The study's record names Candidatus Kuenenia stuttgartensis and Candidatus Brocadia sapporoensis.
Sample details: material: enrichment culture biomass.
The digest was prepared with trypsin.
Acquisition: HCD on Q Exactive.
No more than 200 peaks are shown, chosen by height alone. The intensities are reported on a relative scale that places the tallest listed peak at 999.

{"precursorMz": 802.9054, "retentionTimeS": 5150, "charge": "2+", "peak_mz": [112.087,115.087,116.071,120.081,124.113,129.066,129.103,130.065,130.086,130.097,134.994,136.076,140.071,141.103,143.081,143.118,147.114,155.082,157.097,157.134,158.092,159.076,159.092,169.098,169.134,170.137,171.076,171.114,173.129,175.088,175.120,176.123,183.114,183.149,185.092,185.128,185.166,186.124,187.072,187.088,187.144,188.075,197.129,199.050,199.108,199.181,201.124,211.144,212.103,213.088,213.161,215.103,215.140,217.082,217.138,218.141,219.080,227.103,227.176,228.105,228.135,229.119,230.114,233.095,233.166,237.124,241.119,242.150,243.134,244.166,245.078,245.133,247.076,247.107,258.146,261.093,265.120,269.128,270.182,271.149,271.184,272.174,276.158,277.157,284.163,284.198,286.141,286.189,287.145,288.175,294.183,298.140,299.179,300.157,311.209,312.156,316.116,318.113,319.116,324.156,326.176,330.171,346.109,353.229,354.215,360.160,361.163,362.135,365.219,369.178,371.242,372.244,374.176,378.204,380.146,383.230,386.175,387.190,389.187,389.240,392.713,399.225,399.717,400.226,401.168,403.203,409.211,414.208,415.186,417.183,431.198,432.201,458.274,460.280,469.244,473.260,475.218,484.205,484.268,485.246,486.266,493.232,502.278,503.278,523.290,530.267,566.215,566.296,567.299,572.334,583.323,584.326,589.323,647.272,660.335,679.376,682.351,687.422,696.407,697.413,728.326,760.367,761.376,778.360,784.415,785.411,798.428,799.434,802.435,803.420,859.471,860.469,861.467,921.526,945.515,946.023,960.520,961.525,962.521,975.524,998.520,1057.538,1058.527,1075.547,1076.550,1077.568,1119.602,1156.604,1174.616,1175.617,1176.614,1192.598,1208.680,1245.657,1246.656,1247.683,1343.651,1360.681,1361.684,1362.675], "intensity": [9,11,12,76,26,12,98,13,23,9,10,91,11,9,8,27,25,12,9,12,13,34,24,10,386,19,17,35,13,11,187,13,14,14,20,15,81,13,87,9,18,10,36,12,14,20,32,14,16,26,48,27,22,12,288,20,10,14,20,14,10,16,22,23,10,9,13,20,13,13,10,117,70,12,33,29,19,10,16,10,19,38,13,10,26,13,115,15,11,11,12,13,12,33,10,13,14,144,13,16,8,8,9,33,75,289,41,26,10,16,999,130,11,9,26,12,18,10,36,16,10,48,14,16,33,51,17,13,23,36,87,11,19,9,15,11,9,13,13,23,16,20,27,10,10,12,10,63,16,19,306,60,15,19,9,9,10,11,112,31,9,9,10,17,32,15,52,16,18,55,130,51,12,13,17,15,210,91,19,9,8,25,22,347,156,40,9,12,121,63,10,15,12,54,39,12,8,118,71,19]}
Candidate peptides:
1) LMDAVDTYIPDPVR - 0.99
Formula: C71H113N17O23S
Calculated mass: 1603.7916 Da
Intensity explained: 73%
Backbone bonds with an ion: 11 of 13
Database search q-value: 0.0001
Protein: Elongation factor Tu (tufA, Q1Q123)
Organism: Kuenenia stuttgartiensis
Stretches of unproven order: L1-M2, P12-V13
Fragment matches: 112.087 Imm-R-NH3, 136.076 Imm-Y, 143.118 internal-AV-CO, 158.092 y1-NH3, 159.076 internal-DA-CO, 169.134 internal-PV-CO, 170.137 internal-PV-CO+i, 171.114 internal-AV, 175.120 y1, 176.123 y1+i, 183.149 internal-IP-CO, 185.092 internal-PD-CO, 187.072 internal-DA, 188.075 internal-DA+i, 197.129 internal-PV, 211.144 internal-IP, 213.088 internal-PD, 215.103 internal-VD, 217.082 internal-DT, 217.138 a2, 218.141 a2+i, 219.080 internal-MD-CO, 237.124 internal-TY-CO, 245.133 b2, 247.076 internal-MD, 247.107 internal-TY-H2O, 265.120 internal-TY, 277.157 internal-YI, 286.141 internal-DAV, 287.145 internal-DAV+i, 312.156 internal-DPV, 318.113 internal-MDA, 319.116 internal-MDA+i, 353.229 y3-H2O, 354.215 y3-NH3, 360.160 b3, 361.163 b3+i, 362.135 internal-DTY-H2O, 371.242 y3, 372.244 y3+i, 378.204 internal-TYI, 380.146 internal-DTY, 387.190 internal-AVDT, 401.168 internal-DAVD, 403.203 a4, 409.211 internal-PDPV, 417.183 internal-MDAV, 431.198 b4, 432.201 b4+i, 469.244 y4-NH3, 486.266 y4, 493.232 internal-DTYI, 530.267 b5, 566.296 y5-NH3, 567.299 y5-NH3+i, 583.323 y5, 584.326 y5+i, 679.376 y6-NH3, 696.407 y6, 697.413 y6+i, 728.326 b7-H2O, 859.471 y7, 860.469 y7+i, 861.467 y7+2i, 960.520 y8, 961.525 y8+i, 962.521 y8+2i, 1057.538 y9-H2O, 1058.527 y9-NH3, 1075.547 y9, 1076.550 y9+i, 1156.604 y10-H2O, 1174.616 y10, 1175.617 y10+i, 1176.614 y10+2i, 1245.657 y11, 1246.656 y11+i, 1343.651 y12-NH3, 1360.681 y12, 1361.684 y12+i